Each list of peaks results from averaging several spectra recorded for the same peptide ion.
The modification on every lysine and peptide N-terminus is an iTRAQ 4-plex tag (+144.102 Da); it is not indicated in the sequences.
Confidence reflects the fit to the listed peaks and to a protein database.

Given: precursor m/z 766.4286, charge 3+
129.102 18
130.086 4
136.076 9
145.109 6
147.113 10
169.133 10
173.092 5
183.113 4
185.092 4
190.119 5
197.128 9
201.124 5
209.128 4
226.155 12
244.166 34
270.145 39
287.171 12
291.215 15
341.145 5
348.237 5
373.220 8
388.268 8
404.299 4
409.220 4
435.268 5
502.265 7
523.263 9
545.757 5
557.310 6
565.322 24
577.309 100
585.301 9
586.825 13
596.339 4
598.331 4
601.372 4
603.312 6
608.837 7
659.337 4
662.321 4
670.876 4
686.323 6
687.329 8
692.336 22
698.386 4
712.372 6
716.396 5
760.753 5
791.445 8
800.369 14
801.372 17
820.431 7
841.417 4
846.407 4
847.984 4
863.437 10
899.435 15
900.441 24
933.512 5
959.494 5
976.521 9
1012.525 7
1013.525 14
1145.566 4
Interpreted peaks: {"y1+": 291.22, "y2+": 348.24, "y3+": 435.27, "y4+": 598.33, "y5+": 712.37, "y6+": 841.42, "y7++": 557.31, "y9++": 670.88, "y11++": 791.45, "y12++": 847.98, "b2+": 373.22, "b3+": 502.27, "b4+": 603.31, "b5+": 716.40, "b4-H2O+": 585.30, "b5-H2O+": 698.39, "precursor-NH3+++": 760.75, "immonium Y": 136.08, "whole tag": 145.11}
Interpretation: LDETILQNIKENYSGK (confident)
Mods: only the fixed ones | Explained intensity: 18% | Bond coverage: 12 of 15 | Residues whose order the peaks leave open: L1-D2, L6-Q7, N8-I9

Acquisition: The sample derives from Plasmodium falciparum. Which fragmentation method? HCD.